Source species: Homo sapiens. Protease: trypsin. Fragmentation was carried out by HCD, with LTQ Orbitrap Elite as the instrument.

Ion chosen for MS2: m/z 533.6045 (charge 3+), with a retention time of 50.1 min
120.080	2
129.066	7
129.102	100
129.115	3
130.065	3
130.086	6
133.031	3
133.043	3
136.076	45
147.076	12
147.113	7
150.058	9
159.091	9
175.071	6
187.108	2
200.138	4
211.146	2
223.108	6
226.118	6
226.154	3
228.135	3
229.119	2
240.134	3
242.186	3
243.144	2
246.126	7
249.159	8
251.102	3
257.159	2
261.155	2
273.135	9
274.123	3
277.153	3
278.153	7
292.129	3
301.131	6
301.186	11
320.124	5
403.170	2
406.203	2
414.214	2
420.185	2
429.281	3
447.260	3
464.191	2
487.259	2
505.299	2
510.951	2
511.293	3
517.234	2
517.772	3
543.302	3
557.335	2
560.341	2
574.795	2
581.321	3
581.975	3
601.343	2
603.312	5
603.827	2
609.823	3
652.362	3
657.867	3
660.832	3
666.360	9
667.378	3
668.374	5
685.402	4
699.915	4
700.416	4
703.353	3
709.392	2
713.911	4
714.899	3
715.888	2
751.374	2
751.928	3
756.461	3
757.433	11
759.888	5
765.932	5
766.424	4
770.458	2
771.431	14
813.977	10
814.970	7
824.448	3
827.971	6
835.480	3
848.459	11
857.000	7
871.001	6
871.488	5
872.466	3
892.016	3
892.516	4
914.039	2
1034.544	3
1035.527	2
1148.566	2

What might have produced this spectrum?
  SSYLNWYQQKPGK	99%

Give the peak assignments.
y1-H2O+ = 129.102 | y1-NH3+ = 130.086 | Y immonium = 136.076 | a2+ = 147.076 | y1+ = 147.113 | W immonium = 159.091 | b2+ = 175.071 | y2-NH3+ = 187.108 | y3+ = 301.186 | b3-H2O+ = 320.124 | internal LNW = 414.214 | internal YQQ = 420.185 | y4+ = 429.281 | internal NWY = 464.191 | y8++ = 517.772 | y5+ = 557.335 | y9++ = 574.795 | y6-NH3+ = 668.374 | y6+ = 685.402 | y7+ = 848.459 | y8+ = 1034.544 | y9+ = 1148.566